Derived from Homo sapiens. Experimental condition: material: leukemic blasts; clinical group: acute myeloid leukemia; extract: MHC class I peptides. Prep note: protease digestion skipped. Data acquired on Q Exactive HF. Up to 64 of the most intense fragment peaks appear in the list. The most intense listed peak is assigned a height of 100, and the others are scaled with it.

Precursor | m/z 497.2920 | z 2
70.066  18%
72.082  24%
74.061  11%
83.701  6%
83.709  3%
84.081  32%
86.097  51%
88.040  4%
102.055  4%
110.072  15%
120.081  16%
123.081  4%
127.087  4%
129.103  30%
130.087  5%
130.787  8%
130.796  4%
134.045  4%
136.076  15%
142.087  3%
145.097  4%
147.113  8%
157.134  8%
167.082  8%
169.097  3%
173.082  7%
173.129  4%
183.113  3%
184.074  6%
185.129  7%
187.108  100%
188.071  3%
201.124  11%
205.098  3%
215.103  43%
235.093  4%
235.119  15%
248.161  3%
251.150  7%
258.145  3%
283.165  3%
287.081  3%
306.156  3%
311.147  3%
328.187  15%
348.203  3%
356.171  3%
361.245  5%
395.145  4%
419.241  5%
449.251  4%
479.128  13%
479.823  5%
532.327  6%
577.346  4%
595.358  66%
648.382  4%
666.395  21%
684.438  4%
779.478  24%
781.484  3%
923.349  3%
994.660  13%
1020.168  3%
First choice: DVLAPHLTK (0.99)
Chemical formula: C45H76N12O13 | Calculated mass: 992.5655 Da | Error: +4.0 ppm | Intensity explained: 74% | Cleavages seen: 6 of 8 | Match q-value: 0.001 | Source protein: Unconventional myosin-XVIIIa (MYO18A, Q92614) | Protein's organism: Homo sapiens | Precursor neutral mass: 992.569 Da
Assignments:
* 187.11 = a2
* 595.36 = y5
* 86.10 = imm(L/I)
* 215.10 = b2
* 84.08 = imm(K-NH3)
* 129.10 = y1-H2O
* 779.48 = y7
* 72.08 = imm(V)
* 666.40 = y6
* 70.07 = imm(P)
* 235.12 = internal-PH
* 110.07 = imm(H)
* 328.19 = b3
* 74.06 = imm(T)
* 147.11 = y1
* 157.13 = internal-LA-CO
* 185.13 = internal-LA
* 251.15 = internal-HL
* 419.24 = internal-LAPH
* 361.25 = y3
* 130.09 = y1-NH3
* 88.04 = a1
* 449.25 = internal-PHLT
* 577.35 = y5-H2O
* 648.38 = y6-H2O
* 348.20 = internal-PHL
* 248.16 = y2
* 169.10 = internal-AP
* 306.16 = internal-APH